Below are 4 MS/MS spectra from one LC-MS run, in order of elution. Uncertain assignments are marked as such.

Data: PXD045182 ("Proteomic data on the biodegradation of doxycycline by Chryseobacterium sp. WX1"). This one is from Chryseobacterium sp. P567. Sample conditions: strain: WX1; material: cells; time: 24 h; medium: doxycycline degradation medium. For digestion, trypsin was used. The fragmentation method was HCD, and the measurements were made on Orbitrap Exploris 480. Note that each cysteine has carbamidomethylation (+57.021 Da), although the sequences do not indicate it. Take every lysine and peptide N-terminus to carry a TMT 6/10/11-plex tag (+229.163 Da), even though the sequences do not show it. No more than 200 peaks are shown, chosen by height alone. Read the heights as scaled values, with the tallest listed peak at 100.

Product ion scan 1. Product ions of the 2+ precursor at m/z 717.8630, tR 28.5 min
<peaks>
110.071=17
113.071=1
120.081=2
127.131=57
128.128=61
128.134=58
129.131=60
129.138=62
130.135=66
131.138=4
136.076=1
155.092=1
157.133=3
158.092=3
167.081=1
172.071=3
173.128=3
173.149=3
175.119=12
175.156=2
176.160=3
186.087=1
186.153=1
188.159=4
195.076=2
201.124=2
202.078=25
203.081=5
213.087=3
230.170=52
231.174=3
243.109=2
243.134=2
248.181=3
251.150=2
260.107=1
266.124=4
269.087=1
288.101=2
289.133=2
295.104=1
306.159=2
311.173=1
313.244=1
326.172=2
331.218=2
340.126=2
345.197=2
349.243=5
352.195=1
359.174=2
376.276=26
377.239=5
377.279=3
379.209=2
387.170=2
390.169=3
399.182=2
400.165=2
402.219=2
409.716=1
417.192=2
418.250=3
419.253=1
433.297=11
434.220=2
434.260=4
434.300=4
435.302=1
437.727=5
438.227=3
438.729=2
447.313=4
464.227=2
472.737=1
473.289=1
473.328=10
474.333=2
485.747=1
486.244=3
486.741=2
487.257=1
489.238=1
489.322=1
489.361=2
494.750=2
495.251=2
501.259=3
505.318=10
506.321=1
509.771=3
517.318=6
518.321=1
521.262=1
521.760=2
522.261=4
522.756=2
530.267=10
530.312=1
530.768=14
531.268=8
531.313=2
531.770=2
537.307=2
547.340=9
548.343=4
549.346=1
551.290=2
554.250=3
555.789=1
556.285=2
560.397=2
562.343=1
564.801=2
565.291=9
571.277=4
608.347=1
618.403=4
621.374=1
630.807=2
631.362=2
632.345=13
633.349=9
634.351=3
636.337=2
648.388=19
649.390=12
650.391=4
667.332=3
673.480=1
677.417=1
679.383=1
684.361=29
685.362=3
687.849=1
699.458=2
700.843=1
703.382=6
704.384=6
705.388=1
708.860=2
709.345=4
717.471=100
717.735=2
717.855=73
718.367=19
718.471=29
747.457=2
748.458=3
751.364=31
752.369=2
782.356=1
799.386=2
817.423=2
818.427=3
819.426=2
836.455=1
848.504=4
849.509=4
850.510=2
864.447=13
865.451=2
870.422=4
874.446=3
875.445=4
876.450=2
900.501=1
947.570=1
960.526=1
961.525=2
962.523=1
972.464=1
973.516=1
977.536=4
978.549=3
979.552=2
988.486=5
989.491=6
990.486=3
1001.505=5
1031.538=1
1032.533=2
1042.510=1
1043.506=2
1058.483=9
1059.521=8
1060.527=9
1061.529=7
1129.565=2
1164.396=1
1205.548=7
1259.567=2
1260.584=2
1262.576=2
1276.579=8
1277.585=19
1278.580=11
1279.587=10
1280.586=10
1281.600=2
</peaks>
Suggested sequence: FGMADLHQMR [almost certain]
Assigned peaks: 110.071 is immonium H | 120.081 is immonium F | 127.131 is reporter ion | 128.128 is reporter ion | 128.134 is reporter ion | 129.131 is reporter ion | 129.138 is reporter ion | 130.135 is reporter ion | 131.138 is reporter ion | 158.092 is y1-NH3 | 175.119 is y1 | 230.170 is tag ion | 231.174 is tag ion M+1 | 260.107 is int. GMA | 289.133 is y2-NH3 | 306.159 is y2 | 349.243 is a1 | 377.239 is b1 | 379.209 is int. LHQ | 417.192 is y3-NH3 | 434.220 is y3 | 434.260 is b2 | 501.259 is b7++ | 537.307 is a3 | 554.250 is y4-NH3 | 556.285 is b8-H2O++ | 571.277 is y4 | 630.807 is b9++ | 636.337 is b4 | 667.332 is y5-NH3 | 684.361 is y5 | 685.362 is y5 M+1 | 708.860 is parent-H2O++ | 709.345 is parent-NH3++ | 751.364 is b5 | 752.369 is b5 M+1 | 782.356 is y6-NH3 | 799.386 is y6 | 836.455 is a6 | 864.447 is b6 | 865.451 is b6 M+1 | 870.422 is y7 | 973.516 is a7 | 1001.505 is b7 | 1058.483 is y9 | 1129.565 is b8

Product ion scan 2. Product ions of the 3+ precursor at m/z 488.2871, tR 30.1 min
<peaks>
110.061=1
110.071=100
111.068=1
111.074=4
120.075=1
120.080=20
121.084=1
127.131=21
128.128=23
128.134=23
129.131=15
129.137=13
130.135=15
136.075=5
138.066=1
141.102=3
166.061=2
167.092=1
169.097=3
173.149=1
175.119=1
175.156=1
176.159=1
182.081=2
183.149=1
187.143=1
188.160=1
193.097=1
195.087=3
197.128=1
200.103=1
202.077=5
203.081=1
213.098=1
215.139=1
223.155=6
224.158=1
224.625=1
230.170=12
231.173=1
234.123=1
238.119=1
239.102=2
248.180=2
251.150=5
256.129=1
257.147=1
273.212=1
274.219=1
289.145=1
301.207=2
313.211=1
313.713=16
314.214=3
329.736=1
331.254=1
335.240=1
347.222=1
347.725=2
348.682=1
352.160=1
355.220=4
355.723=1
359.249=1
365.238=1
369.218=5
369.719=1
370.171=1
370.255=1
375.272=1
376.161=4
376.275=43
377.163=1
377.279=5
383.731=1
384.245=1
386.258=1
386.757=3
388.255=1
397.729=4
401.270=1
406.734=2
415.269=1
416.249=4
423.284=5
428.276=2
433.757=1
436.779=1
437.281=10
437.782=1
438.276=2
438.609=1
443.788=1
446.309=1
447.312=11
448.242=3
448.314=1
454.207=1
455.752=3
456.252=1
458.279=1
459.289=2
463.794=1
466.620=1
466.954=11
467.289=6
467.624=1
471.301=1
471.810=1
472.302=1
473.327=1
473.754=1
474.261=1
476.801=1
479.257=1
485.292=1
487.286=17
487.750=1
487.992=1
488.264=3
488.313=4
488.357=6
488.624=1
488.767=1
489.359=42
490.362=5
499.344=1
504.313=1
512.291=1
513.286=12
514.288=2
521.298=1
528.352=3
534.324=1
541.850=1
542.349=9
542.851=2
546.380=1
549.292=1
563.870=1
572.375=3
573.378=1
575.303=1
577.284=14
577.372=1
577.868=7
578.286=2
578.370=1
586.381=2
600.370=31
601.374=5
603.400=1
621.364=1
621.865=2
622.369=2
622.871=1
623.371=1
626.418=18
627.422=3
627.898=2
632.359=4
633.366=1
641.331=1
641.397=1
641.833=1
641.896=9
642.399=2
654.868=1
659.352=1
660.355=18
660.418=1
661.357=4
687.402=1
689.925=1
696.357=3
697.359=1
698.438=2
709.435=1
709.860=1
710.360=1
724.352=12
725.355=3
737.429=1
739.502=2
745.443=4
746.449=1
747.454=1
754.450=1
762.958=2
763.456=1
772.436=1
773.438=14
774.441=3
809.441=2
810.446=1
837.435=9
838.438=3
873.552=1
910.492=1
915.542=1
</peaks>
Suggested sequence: AM(+15.99)EFIHIK [more likely than not]
Assigned peaks: 110.071 is immonium H | 111.074 is immonium H M+1 | 120.080 is immonium F | 121.084 is immonium F M+1 | 127.131 is reporter ion | 128.128 is reporter ion | 128.134 is reporter ion | 129.131 is reporter ion | 129.137 is reporter ion | 130.135 is reporter ion | 223.155 is int. IH-CO | 224.158 is int. IH-CO M+1 | 230.170 is tag ion | 231.173 is tag ion M+1 | 251.150 is int. IH | 273.212 is a1 | 301.207 is b1 | 313.713 is y3++ | 314.214 is y3++ M+1 | 359.249 is y1-NH3 | 370.255 is y4++ | 376.275 is y1 | 377.279 is y1 M+1 | 384.245 is b2-CH4SO | 443.788 is y5++ | 448.242 is b2 | 466.954 is parent-CH4SO+++ | 467.289 is parent-CH4SO+++ M+1 | 467.624 is parent-CH4SO+++ M+2 | 513.286 is b3-CH4SO | 514.288 is b3-CH4SO M+1 | 549.292 is a3 | 577.284 is b3 | 578.286 is b3 M+1 | 626.418 is y3 | 627.422 is y3 M+1 | 660.355 is b4-CH4SO | 661.357 is b4-CH4SO M+1 | 696.357 is a4 | 697.359 is a4 M+1 | 724.352 is b4 | 725.355 is b4 M+1 | 739.502 is y4 | 773.438 is b5-CH4SO | 774.441 is b5-CH4SO M+1 | 809.441 is a5 | 810.446 is a5 M+1 | 837.435 is b5 | 838.438 is b5 M+1 | 910.492 is b6-CH4SO

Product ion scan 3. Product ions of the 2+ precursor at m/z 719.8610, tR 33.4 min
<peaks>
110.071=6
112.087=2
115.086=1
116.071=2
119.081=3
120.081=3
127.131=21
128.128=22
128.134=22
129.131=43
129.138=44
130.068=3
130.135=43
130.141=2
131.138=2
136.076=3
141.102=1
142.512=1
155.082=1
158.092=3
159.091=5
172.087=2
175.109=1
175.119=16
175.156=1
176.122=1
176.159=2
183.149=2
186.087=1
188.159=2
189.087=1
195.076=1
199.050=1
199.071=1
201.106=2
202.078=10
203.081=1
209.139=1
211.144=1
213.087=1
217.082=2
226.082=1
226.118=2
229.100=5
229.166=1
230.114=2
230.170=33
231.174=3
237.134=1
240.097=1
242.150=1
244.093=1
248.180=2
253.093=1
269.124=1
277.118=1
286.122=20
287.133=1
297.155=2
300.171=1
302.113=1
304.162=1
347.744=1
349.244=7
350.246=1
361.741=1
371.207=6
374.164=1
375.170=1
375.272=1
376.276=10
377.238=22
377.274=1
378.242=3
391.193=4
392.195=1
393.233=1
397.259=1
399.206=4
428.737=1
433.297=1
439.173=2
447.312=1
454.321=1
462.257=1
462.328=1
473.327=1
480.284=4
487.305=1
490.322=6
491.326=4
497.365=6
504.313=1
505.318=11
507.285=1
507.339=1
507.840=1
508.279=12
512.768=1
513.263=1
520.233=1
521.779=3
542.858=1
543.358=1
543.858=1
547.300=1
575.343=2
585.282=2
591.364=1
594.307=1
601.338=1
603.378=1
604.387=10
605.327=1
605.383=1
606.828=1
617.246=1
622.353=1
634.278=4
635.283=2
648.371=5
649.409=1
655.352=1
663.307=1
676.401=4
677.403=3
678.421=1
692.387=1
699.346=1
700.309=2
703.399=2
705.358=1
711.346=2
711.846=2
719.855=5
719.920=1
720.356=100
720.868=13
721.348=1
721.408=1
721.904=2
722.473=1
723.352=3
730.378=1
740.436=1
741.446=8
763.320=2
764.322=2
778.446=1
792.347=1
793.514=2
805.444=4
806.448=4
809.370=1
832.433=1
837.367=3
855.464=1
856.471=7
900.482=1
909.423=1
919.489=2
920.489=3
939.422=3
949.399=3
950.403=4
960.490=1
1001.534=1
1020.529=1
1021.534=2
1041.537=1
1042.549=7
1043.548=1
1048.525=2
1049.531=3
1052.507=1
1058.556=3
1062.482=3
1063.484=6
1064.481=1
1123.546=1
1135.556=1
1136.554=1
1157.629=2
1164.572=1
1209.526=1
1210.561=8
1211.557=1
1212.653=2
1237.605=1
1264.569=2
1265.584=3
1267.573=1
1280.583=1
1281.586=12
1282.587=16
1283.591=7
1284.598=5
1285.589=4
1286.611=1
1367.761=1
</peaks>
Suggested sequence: FLWENESER [almost certain]
Assigned peaks: 112.087 is immonium R-NH3 | 120.081 is immonium F | 127.131 is reporter ion | 128.128 is reporter ion | 128.134 is reporter ion | 129.131 is reporter ion | 129.138 is reporter ion | 130.135 is reporter ion | 130.141 is reporter ion | 131.138 is reporter ion | 158.092 is y1-NH3 | 159.091 is immonium W | 175.119 is y1 | 176.122 is y1 M+1 | 230.170 is tag ion | 231.174 is tag ion M+1 | 287.133 is y2-NH3 | 304.162 is y2 | 349.244 is a1 | 350.246 is a1 M+1 | 374.164 is y3-NH3 | 377.238 is b1 | 378.242 is b1 M+1 | 391.193 is y3 | 392.195 is y3 M+1 | 462.328 is a2 | 490.322 is b2 | 491.326 is b2 M+1 | 520.233 is y4 | 617.246 is y5-NH3 | 634.278 is y5 | 635.283 is y5 M+1 | 676.401 is b3 | 677.403 is b3 M+1 | 711.346 is parent-NH3++ | 711.846 is parent-NH3++ M+1 | 763.320 is y6 | 764.322 is y6 M+1 | 805.444 is b4 | 919.489 is b5 | 949.399 is y7 | 1020.529 is a6 | 1048.525 is b6 | 1062.482 is y8 | 1135.556 is b7

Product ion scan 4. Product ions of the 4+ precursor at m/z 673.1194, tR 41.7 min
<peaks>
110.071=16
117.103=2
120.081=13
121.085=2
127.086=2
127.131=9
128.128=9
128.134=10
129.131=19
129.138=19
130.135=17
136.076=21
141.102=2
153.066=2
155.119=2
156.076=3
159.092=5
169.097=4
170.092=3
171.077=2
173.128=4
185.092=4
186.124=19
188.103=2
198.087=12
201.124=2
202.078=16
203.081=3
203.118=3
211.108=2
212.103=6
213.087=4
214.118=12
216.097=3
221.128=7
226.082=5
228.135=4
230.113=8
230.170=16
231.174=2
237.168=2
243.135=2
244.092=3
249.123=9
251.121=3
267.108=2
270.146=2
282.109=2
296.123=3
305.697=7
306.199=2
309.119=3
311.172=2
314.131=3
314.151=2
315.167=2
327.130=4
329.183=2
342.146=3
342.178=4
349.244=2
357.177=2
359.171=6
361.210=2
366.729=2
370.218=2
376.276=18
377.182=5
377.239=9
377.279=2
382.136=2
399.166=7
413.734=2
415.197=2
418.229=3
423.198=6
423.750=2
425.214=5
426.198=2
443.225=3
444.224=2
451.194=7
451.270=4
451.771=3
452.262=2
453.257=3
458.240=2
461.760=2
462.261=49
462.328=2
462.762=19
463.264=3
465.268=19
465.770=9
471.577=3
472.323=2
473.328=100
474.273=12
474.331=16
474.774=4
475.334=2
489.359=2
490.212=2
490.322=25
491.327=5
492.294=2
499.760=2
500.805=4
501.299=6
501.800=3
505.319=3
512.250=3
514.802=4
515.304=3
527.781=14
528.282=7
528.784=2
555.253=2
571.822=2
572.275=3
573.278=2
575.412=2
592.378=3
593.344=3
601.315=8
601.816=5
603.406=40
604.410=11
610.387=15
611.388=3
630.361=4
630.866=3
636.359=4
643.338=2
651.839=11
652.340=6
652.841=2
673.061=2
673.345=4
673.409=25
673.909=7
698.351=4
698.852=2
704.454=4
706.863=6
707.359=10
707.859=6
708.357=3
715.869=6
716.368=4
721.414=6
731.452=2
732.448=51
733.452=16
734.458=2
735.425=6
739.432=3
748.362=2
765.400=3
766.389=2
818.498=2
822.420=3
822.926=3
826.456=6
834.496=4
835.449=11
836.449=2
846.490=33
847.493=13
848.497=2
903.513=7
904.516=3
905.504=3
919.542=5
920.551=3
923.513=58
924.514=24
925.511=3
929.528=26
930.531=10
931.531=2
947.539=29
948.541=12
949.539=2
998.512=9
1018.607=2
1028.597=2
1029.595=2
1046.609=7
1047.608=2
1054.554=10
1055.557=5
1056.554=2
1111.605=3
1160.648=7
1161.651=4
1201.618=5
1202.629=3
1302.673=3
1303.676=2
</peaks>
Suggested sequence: FLLENTVNVQTFMPSEHPK [highly likely]
Assigned peaks: 110.071 is immonium H | 120.081 is immonium F | 121.085 is immonium F M+1 | 127.131 is reporter ion | 128.128 is reporter ion | 128.134 is reporter ion | 129.131 is reporter ion | 129.138 is reporter ion | 130.135 is reporter ion | 173.128 is int. TV-CO | 185.092 is int. PS | 186.124 is int. VN-CO | 188.103 is int. NT-CO | 198.087 is int. NT-H2O | 201.124 is int. TV | 212.103 is int. QT-H2O | 214.118 is int. VN | 216.097 is int. NT | 221.128 is int. TF-CO | 226.082 is int. EN-H2O | 228.135 is int. VQ | 230.113 is int. QT | 230.170 is tag ion | 231.174 is tag ion M+1 | 237.168 is y2++ | 243.135 is int. LE | 244.092 is int. EN | 249.123 is int. TF | 267.108 is int. EH | 305.697 is y3++ | 306.199 is y3++ M+1 | 311.172 is int. VQT-H2O | 315.167 is int. NTV | 329.183 is int. VQT | 342.178 is int. NVQ | 349.244 is a1 | 357.177 is int. LEN | 359.171 is int. QTF-H2O | 361.210 is y4-H2O++ | 370.218 is y4++ | 376.276 is y1 | 377.182 is int. QTF | 377.239 is b1 | 377.279 is y1 M+1 | 413.734 is y5++ | 443.225 is int. NVQT | 444.224 is int. NVQT M+1 | 451.194 is int. PSEH | 453.257 is y6-H2O++ | 462.261 is y6++ | 462.328 is a2 | 462.762 is y6++ M+1 | 463.264 is y6++ M+2 | 473.328 is y2 | 474.331 is y2 M+1 | 475.334 is y2 M+2 | 490.322 is b2 | 491.327 is b2 M+1 | 527.781 is y7++ | 528.282 is y7++ M+1 | 528.784 is y7++ M+2 | 575.412 is a3 | 592.378 is y3-H2O | 601.315 is y8++ | 601.816 is y8++ M+1 | 603.406 is b3 | 604.410 is b3 M+1 | 610.387 is y3 | 611.388 is y3 M+1 | 651.839 is y9++ | 652.340 is y9++ M+1 | 652.841 is y9++ M+2 | 704.454 is a4 | 706.863 is y10-H2O++ | 707.359 is y10-NH3++ | 707.859 is y10-NH3++ M+1 | 708.357 is y10-NH3++ M+2 | 715.869 is y10++ | 716.368 is y10++ M+1 | 721.414 is y4-H2O | 732.448 is b4 | 733.452 is b4 M+1 | 734.458 is b4 M+2 | 739.432 is y4 | 765.400 is y11++ | 818.498 is a5 | 822.420 is y12++ | 822.926 is y12++ M+1 | 826.456 is y5 | 846.490 is b5 | 847.493 is b5 M+1 | 848.497 is b5 M+2 | 905.504 is y6-H2O | 919.542 is a6 | 920.551 is a6 M+1 | 923.513 is y6 | 924.514 is y6 M+1 | 925.511 is y6 M+2 | 929.528 is b6-H2O | 930.531 is b6-H2O M+1 | 931.531 is b6-H2O M+2 | 947.539 is b6 | 948.541 is b6 M+1 | 949.539 is b6 M+2 | 1018.607 is a7 | 1028.597 is b7-H2O | 1029.595 is b7-H2O M+1 | 1046.609 is b7 | 1047.608 is b7 M+1 | 1054.554 is y7 | 1055.557 is y7 M+1 | 1056.554 is y7 M+2 | 1160.648 is b8 | 1161.651 is b8 M+1 | 1201.618 is y8 | 1202.629 is y8 M+1 | 1302.673 is y9 | 1303.676 is y9 M+1